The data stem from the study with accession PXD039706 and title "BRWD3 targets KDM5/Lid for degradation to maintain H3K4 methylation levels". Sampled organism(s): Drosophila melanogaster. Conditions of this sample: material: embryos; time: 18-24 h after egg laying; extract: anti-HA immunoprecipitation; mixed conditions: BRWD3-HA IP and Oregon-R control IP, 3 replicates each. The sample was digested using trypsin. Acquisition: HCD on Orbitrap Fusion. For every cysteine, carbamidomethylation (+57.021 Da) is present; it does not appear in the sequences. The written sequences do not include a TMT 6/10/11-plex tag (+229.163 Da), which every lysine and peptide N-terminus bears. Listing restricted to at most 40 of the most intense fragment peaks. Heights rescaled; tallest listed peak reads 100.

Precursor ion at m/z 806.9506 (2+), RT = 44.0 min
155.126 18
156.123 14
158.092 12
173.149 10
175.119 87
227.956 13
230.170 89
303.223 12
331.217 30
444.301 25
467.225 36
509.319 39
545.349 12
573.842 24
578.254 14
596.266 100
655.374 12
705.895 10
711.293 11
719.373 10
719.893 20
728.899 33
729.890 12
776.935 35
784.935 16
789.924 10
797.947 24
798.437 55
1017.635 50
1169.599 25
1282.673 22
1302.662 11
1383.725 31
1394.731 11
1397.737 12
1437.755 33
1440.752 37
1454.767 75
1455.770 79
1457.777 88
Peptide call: TLTKDEYER
Posterior probability: 99%
Mods: only the fixed ones; Molecular formula: C65[13C]8H119N15[15N]2O23; Precursor mass error: -0.5 ppm; Bond coverage: 8 of 8; Neutral mass: 1611.887 Da
Peaks accounted for:
ion	m/z
y1-NH3	158.092
y1	175.119
cleaved tag	230.170
a1	303.223
b1	331.217
b2	444.301
y3	467.225
b5++	509.319
b3	545.349
b6++	573.842
y4-H2O	578.254
y4	596.266
b7++	655.374
y5	711.293
b8++	719.893
prec-H2O++	797.947
prec-NH3++	798.437
b5	1017.635
y7	1169.599
y8	1282.673